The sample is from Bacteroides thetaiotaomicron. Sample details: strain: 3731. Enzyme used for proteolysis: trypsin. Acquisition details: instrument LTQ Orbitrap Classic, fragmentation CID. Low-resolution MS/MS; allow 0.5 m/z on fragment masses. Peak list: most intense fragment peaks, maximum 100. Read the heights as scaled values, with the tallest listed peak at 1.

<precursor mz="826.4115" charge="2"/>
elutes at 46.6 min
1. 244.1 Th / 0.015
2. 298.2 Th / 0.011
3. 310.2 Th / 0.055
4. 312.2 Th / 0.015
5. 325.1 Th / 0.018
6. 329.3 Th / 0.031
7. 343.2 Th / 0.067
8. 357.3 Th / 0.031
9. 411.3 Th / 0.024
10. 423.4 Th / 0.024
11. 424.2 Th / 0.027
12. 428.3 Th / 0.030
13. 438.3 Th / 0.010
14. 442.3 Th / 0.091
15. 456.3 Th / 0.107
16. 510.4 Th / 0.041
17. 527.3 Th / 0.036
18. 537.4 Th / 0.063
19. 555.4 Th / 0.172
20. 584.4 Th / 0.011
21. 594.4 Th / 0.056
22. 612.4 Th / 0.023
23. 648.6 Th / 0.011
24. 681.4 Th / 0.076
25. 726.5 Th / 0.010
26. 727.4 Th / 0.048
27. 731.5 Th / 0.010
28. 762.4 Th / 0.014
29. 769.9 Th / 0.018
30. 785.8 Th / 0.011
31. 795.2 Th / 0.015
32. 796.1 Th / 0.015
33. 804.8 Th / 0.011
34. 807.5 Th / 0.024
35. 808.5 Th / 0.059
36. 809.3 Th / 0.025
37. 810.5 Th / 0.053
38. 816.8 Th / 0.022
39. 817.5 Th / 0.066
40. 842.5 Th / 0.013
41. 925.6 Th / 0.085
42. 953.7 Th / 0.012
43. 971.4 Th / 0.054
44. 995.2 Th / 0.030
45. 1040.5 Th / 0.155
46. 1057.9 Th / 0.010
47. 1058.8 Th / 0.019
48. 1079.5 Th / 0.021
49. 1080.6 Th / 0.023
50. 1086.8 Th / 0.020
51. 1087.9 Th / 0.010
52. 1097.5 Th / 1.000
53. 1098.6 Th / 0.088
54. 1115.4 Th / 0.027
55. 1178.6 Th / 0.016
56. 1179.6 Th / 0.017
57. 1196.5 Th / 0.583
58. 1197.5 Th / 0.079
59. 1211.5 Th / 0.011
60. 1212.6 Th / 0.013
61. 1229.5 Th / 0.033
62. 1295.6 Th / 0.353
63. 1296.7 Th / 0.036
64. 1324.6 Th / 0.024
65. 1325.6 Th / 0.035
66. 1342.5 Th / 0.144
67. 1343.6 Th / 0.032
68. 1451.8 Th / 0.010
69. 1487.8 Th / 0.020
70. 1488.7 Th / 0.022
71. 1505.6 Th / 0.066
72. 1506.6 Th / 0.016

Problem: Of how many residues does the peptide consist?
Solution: 16 amino acid residues.

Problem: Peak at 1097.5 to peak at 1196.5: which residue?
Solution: The two peaks differ by 99.0; this matches valine (V), residue mass 99.1.

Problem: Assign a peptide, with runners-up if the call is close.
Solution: ISGVVVGDDESGNIYK
Confidence: 99%

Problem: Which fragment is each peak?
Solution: 310.2 y2 +YK, 423.4 y3 +I, 681.4 y6 +SGN, 810.5 y7 +E, 925.6 y8 +D, 1040.5 y9 +D, 1097.5 y10 +G, 1196.5 y11 +V, 1295.6 y12 +V, 357.3 b4, 456.3 b5 +V, 555.4 b6 +V, 612.4 b7 +G, 727.4 b8 +D, 842.5 b9 +D, 971.4 b10 +E, 1115.4 b12 +SG, 1229.5 b13 +N, 1342.5 b14 +I, 1505.6 b15 +Y, 1079.5 y10-H2O, 1080.6 y10-NH3, 438.3 b5-H2O, 1211.5 b13-H2O, 1324.6 b14-H2O, 1325.6 b14-NH3, 1487.8 b15-H2O, 1488.7 b15-NH3, 329.3 a4, 428.3 a5, 527.3 a6, 817.5 parent-H2O(2+), 1098.6 y10+i, 1197.5 y11+i, 1296.7 y12+i, 1343.6 b14+i, 1506.6 b15+i